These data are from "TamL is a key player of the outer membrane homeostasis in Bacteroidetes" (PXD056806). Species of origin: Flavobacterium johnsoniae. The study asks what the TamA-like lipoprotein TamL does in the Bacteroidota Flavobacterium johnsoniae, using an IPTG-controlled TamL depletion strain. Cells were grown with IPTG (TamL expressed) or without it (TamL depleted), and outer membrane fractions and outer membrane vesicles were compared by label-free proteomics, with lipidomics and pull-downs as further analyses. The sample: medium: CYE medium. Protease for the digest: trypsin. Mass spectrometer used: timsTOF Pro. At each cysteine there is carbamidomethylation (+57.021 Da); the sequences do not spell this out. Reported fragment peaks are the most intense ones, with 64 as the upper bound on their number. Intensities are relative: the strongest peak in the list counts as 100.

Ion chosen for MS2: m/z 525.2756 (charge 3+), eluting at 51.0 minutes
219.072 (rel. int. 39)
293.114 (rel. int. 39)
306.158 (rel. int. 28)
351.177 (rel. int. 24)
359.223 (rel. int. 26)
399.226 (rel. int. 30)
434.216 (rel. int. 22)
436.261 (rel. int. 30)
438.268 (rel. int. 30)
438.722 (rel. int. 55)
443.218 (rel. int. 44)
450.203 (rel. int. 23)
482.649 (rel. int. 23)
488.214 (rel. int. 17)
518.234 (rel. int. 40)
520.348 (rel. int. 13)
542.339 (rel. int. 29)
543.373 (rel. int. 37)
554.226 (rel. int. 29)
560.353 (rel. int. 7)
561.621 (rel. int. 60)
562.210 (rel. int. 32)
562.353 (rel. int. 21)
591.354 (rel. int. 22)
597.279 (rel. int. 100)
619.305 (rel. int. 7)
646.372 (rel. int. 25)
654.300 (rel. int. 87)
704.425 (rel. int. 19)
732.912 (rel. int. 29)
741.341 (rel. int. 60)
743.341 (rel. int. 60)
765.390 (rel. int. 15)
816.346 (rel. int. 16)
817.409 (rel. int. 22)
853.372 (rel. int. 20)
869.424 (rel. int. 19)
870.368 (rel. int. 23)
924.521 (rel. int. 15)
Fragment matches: 306.16 = y2, 434.22 = y3, 597.28 = y4, 654.30 = y5, 704.43 = b6, 870.37 = y7
Peptide matches:
* LKLSVYESGYQMR (confidence 99%)
PTMs: none
Bonds covered: 5 of 12
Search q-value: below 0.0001
Protein: DUF4270 domain-containing protein (SAMN05444388_10815, A0A1M5R535)